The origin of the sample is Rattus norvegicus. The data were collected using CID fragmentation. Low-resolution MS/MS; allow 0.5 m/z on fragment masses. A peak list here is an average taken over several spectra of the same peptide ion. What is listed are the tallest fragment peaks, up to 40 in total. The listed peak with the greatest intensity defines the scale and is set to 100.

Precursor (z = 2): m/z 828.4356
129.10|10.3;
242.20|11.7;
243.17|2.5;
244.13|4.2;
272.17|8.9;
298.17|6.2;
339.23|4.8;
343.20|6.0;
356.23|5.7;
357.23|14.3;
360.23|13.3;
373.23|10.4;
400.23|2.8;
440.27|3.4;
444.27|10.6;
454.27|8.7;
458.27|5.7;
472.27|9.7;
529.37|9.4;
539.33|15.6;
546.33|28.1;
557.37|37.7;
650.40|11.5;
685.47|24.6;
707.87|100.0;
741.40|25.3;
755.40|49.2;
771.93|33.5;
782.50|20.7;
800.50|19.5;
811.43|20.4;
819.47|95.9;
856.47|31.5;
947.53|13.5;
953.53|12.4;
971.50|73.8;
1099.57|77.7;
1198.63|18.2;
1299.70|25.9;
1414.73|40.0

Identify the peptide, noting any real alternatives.
#1 IKDTVKDFYGENVK, confident

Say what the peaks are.
360.23 y3
546.33 y5
856.47 y7
971.50 y8
1099.57 y9
1198.63 y10
1299.70 y11
650.40 y11(2+)
1414.73 y12
707.87 y12(2+)
771.93 y13(2+)
242.20 b2
357.23 b3
458.27 b4
557.37 b5
685.47 b6
800.50 b7
947.53 b8
755.40 b13(2+)
129.10 y1-18
343.20 y3-17
472.27 y4-17
953.53 y8-18
339.23 b3-18
440.27 b4-18
539.33 b5-18
782.50 b7-18
529.37 a5
819.47 prec-18(2+)

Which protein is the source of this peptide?
Aldehyde dehydrogenase family 3 member A2 (Aldh3a2, P30839), residues 261 to 274.

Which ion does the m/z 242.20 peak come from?
What appears at m/z 242.20 is b2, namely the first 2 residues (IK), charge 1+.

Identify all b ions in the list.
b2, b3, b4, b5, b6, b7, b8 and b13.

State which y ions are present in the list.
y3, y5, y7, y8, y9, y10, y11, y12 and y13.